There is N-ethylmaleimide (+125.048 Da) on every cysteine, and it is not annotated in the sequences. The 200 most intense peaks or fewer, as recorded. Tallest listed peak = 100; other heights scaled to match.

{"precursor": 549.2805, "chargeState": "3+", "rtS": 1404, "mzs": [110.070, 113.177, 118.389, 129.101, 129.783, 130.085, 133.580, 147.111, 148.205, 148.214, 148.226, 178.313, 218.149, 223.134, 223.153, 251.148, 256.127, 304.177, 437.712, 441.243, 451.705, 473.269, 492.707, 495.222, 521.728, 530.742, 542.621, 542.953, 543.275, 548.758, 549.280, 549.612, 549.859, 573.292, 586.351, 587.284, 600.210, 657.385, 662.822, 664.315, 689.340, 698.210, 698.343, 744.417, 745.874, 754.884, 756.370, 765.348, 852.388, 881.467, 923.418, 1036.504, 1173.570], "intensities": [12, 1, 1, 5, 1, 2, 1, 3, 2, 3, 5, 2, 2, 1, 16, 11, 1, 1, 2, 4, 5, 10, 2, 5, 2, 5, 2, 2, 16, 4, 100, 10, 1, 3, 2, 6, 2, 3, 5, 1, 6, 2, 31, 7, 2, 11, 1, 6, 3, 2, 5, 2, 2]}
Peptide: HIAAQEDHSALPGTAK
Probability: 99%
Not ruled out: none in contention
Elemental formula: C70H112N22O24; Theoretical neutral mass: 1644.8220 Da; Precursor mass error: -1.4 ppm; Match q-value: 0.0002; Source protein: Elongation factor 1-beta (B0I71DRAFT_130399, A0A1D8NMS5); Protein positions: 59-74; Protein's organism: Yarrowia lipolytica
Peak labels:
m/z 110.070: immonium H
m/z 129.101: y1-H2O
m/z 130.085: y1-NH3
m/z 147.111: y1
m/z 218.149: y2
m/z 223.153: a2
m/z 251.148: b2
m/z 256.127: PGT internal
m/z 304.177: b3-H2O
m/z 441.243: y9++
m/z 451.705: b8++
m/z 473.269: y5
m/z 495.222: b9++
m/z 521.728: b10-H2O++
m/z 530.742: b10++
m/z 543.275: precursor-H2O+++
m/z 549.280: precursor+++
m/z 549.612: precursor+++ 13C
m/z 586.351: y6
m/z 587.284: b11++
m/z 657.385: y7
m/z 662.822: y13++
m/z 664.315: b13++
m/z 689.340: y14-H2O++
m/z 698.343: y14++
m/z 744.417: y8
m/z 745.874: y15-H2O++
m/z 754.884: y15++
m/z 765.348: b7
m/z 881.467: y9
m/z 1173.570: b11

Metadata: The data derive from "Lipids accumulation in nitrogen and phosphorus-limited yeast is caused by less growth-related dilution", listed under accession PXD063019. Organisms in this study: Yarrowia lipolytica and Rhodotorula toruloides. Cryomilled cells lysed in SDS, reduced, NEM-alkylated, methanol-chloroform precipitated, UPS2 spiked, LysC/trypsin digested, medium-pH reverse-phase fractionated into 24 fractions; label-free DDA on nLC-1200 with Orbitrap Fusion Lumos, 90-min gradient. Enzymatic digestion was performed using trypsin. For these spectra the fragmentation method was HCD.